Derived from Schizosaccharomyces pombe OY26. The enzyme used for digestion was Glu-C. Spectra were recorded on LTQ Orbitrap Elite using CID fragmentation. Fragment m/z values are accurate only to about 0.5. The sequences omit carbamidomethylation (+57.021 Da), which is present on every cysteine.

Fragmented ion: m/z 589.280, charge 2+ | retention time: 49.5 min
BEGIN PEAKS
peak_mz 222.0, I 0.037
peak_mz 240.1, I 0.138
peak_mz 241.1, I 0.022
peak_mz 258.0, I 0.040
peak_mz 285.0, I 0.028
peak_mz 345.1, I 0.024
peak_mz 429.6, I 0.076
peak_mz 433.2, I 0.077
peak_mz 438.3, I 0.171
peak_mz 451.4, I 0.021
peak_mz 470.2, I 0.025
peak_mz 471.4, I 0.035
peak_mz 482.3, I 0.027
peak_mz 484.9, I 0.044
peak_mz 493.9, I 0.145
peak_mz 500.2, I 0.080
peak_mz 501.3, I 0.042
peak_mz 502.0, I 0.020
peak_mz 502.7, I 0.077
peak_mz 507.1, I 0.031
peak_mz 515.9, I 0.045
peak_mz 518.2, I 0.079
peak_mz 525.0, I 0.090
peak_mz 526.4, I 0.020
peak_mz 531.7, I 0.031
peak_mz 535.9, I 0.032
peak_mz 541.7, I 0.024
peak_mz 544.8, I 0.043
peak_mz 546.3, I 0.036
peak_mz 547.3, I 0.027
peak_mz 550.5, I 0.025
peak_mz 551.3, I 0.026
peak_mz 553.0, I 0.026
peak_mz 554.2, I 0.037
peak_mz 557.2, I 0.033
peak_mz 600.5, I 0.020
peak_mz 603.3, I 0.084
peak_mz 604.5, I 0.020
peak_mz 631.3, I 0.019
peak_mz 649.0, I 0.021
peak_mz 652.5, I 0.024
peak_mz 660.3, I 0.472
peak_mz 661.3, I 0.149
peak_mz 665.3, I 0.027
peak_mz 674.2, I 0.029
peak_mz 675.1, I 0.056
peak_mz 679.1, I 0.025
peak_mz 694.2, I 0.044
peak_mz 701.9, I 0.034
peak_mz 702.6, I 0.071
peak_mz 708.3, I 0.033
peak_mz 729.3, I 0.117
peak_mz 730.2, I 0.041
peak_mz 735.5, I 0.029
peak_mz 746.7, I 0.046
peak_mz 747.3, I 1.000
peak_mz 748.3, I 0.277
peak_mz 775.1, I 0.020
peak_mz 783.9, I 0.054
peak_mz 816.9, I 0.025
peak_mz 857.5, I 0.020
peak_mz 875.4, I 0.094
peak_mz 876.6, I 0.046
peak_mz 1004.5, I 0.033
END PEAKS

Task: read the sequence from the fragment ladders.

The neutral mass calculated from the precursor m/z 589.280 and charge 2+ is 1176.545 Da.

y-ion ladder, read starting at the C-terminus, from H2O plus a proton (19.018):
y? 433.2: +414.2 = a gap of unknown composition
y? 546.3: +113.1 = L/I
y? 603.3: +57.0 = G
y? 660.3: +57.0 = G
y? 747.3: +87.0 = S
y? 875.4: +128.1 = K/Q
y? 1004.5: +129.1 = E
From the last y ion up to MH+: 173.1 = a gap of unknown composition

That gives [gap 173.1]E(K/Q)SGGL[gap 414.2]; these steps do not settle the rest. I and L are not distinguished.

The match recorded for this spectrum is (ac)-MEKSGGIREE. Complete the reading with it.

- (ac)-M: calculated 173.051, observed 173.1
- REE: calculated 414.186, observed 414.2
Its calculated mass is 1176.544 Da, and the precursor gives 1176.545.

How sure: 99%
Annotated peaks: 285.0 -> b2-H2O, 433.2 -> y3, 438.3 -> y8++, 493.9 -> y9-H2O++, 500.2 -> b4-H2O, 502.7 -> y9++, 518.2 -> b4, 546.3 -> y4, 557.2 -> b5-H2O, 603.3 -> y5, 660.3 -> y6, 661.3 -> y6 M+1, 729.3 -> y7-H2O, 747.3 -> y7, 748.3 -> y7 M+1, 857.5 -> y8-H2O, 875.4 -> y8, 876.6 -> y8 M+1, 1004.5 -> y9